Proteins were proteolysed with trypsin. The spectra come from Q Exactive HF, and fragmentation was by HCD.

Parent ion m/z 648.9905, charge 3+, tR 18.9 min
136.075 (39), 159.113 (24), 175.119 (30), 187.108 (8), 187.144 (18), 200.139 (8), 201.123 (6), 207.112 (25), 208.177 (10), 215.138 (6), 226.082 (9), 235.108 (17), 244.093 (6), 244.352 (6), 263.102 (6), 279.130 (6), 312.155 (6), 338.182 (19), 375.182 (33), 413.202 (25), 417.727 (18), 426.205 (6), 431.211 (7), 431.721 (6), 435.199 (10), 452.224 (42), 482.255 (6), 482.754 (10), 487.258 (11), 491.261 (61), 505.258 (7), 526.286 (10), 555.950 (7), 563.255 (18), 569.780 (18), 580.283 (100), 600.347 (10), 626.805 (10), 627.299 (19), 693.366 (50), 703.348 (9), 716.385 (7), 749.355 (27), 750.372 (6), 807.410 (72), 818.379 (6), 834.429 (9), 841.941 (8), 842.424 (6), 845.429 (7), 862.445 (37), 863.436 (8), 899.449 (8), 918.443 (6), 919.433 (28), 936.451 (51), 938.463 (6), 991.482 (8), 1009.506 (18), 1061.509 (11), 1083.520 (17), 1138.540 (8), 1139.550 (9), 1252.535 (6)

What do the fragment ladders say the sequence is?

A neutral mass of 1943.950 Da follows from the precursor at m/z 648.9905 with charge 3+.

y ladder, read from the C-terminal end, beginning with water plus a proton (19.018):
y1 175.119: +156.101 = R
y2 338.182: +163.063 = Y
y3 452.224: +114.042 = N
y4 580.283: +128.059 = Q
y5 693.366: +113.083 = L/I
y6 807.410: +114.044 = N
y7 936.451: +129.041 = E
y8 1083.520: +147.069 = F
Intact peptide (MH+) less the final y ion: 861.44 = an unassigned stretch

b-ion series, N-terminus onward, starting at 1.007 (a proton):
b2 263.102: +262.095 = a mass that would fit D + F, or M + M
b? 749.355: +486.253 = an unassigned stretch
b? 862.445: +113.090 = L/I
b? 1009.506: +147.061 = F
b? 1138.540: +129.034 = E

From these steps alone: (262.095 Da)(486.253 Da)LFENLQNYR. I and L are not distinguished.

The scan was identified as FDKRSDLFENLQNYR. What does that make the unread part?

FD accounts for the 262.095 gap (calc. 262.095).
KRSD accounts for the 486.253 gap (calc. 486.255).
Total: 1943.949 Da calculated, 1943.950 Da from the precursor.

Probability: 99%
Peaks accounted for: 136.075 is imm. Y, 175.119 is y1, 226.082 is internal-EN-18, 235.108 is a2, 244.093 is internal-EN, 263.102 is b2, 338.182 is y2, 375.182 is b6^2+, 431.721 is b7^2+, 435.199 is y3-17, 452.224 is y3, 487.258 is internal-DKRS, 505.258 is b8^2+, 563.255 is y4-17, 569.780 is b9^2+, 580.283 is y4, 626.805 is b10^2+, 693.366 is y5, 749.355 is b6, 807.410 is y6, 841.941 is y13^2+, 862.445 is b7, 899.449 is y14^2+, 918.443 is y7-18, 919.433 is y7-17, 936.451 is y7, 1009.506 is b8, 1083.520 is y8, 1138.540 is b9, 1139.550 is b9 iso1